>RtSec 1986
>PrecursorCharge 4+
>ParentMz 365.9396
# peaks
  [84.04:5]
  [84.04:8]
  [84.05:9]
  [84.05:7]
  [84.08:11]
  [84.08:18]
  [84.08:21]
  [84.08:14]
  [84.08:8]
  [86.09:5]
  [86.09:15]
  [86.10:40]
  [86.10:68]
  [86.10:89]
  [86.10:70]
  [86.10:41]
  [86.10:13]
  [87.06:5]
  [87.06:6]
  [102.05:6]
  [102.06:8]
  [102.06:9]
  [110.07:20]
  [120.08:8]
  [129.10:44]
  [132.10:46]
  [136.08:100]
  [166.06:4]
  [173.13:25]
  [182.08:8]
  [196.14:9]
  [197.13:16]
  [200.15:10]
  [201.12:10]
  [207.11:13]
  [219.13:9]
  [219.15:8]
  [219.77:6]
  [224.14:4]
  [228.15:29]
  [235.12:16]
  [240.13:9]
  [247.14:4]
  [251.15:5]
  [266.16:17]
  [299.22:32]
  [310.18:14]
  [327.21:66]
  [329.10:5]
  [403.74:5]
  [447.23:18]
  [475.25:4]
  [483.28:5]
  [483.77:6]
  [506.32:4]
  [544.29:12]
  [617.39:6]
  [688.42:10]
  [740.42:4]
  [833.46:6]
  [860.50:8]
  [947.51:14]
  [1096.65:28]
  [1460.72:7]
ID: RAVM[+15.9949]ESINPHKY 0.99
Modified residues: oxidation on M4
Calculated monoisotopic mass: 1459.7242 Da
Mass error: +3.5 ppm
Explained intensity: 36%
Cleavages seen: 6 of 11
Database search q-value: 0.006
Marked peaks:
84.04: E-H2O immonium
84.08: K-NH3 immonium
86.10: L/I immonium
87.06: N immonium
102.06: E immonium
110.07: H immonium
136.08: Y immonium
182.08: y1
200.15: a2
228.15: b2
299.22: a3
310.18: y2
327.21: b3
447.23: y3
544.29: y4

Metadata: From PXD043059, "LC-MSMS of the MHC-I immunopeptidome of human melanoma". The material is from Homo sapiens. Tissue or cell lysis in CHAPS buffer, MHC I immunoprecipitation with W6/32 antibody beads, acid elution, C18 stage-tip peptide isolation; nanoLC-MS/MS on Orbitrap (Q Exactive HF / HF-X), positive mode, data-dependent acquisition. Conditions of this sample: extract: MHC class I immunoprecipitated peptides. Keep in mind that nobody digested this sample with a protease before measuring it.